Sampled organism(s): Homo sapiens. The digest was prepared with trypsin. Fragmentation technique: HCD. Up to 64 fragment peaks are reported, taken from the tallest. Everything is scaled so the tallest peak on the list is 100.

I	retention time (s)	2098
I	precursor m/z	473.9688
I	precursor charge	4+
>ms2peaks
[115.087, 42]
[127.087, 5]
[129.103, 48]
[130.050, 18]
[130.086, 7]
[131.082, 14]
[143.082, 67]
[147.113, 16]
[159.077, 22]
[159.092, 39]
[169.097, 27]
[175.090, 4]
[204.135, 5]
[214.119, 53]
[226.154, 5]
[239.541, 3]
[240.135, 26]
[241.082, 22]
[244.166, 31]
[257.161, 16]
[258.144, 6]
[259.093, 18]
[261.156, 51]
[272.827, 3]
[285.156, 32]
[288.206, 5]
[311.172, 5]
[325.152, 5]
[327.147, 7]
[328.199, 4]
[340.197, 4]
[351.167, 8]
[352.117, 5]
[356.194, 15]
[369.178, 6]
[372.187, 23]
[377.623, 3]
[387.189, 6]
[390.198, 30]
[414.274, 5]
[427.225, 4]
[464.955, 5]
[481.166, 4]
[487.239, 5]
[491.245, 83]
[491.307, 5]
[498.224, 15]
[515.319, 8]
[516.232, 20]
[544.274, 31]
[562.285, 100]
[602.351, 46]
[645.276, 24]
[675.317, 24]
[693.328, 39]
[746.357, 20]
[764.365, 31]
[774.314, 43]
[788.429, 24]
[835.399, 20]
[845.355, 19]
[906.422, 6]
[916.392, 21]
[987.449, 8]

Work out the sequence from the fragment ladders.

Converting the precursor at m/z 473.9688 (4+) to neutral mass gives 1891.846 Da.

Reading from the C-terminal end, the y series starts at water plus a proton (19.018):
y1 147.113: +128.095 = K
y2 204.135: +57.022 = G
y3 261.156: +57.021 = G
y4 390.198: +129.042 = E
y5 491.245: +101.047 = T
y6 562.285: +71.040 = A
y7 693.328: +131.043 = M
y8 764.365: +71.037 = A
y9 835.399: +71.034 = A
y10 906.422: +71.023 = A
How far from the last y ion to MH+? 986.43 = a gap of unknown composition

We read the b series from the N-terminus, starting from a proton (1.007):
b2 258.144: +257.137 = a gap that fits E + K, or R + T (order open)
b3 387.189: +129.045 = E
b4 516.232: +129.043 = E
b5 645.276: +129.044 = E
b6 774.314: +129.038 = E
b7 845.355: +71.041 = A
b8 916.392: +71.037 = A

From b 916.392, y 906.422 and the neutral mass: 71.05 = A

What the steps support is [gap 257.137]EEEEAAAAAAMATEGGK; they leave the rest open.

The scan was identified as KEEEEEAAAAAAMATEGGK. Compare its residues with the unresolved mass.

257.137 Da is KE, whose residues add up to 257.138.
Calculated mass 1891.847 Da; observed 1891.846 Da.

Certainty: 0.99
Interpreted peaks:
562.285 → y6
491.245 → y5
143.082 → AA internal
214.119 → AAA internal
261.156 → y3
129.103 → y1-H2O
774.314 → b6
115.087 → AA-CO internal
693.328 → y7
285.156 → AAAA internal
544.274 → y6-H2O
764.365 → y8
390.198 → y4
240.135 → b2-H2O
645.276 → b5
675.317 → y7-H2O
372.187 → y4-H2O
241.082 → EE-H2O internal
916.392 → b8
835.399 → y9
516.232 → b4
746.357 → y8-H2O
845.355 → b7
259.093 → EE internal
147.113 → y1
498.224 → b4-H2O
131.082 → y3(2+)
130.086 → y1-NH3
258.144 → b2
387.189 → b3
906.422 → y10
369.178 → b3-H2O
204.135 → y2